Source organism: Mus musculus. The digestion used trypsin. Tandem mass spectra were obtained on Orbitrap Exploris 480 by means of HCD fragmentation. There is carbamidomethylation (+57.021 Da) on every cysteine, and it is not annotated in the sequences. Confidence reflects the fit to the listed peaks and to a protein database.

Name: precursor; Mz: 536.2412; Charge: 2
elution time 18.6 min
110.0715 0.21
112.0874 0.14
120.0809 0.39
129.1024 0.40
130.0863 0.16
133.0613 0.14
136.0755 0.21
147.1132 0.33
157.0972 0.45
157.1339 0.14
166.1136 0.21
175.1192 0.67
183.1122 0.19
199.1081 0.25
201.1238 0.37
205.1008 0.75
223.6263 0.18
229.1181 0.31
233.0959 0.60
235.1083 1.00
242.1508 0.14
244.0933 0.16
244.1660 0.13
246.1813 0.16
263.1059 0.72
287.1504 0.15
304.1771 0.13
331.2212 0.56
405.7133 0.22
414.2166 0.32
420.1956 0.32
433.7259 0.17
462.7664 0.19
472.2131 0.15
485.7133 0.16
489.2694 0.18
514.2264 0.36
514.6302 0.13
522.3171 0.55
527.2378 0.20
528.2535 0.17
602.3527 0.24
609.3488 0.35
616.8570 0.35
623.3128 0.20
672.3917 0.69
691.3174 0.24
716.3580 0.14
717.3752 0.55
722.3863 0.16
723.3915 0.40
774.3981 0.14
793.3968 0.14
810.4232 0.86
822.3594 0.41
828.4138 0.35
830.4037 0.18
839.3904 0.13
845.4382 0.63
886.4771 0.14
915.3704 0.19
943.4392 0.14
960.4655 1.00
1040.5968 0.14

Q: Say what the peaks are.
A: 175.1192 -> y1 +R, 331.2212 -> y2 +R, 839.3904 -> y6, 420.1956 -> y6++, 485.7133 -> y7++ +M, 233.0959 -> b2 +TM, 691.3174 -> y5-NH3, 822.3594 -> y6-NH3, 205.1008 -> a2, 527.2378 -> p-H2O++, 112.0874 -> immonium R-NH3, 120.0809 -> immonium F

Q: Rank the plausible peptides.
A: TMMFDDRR (95%)

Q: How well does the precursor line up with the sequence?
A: The theoretical value, m/z 536.2391, yields a relative error of +3.8 ppm.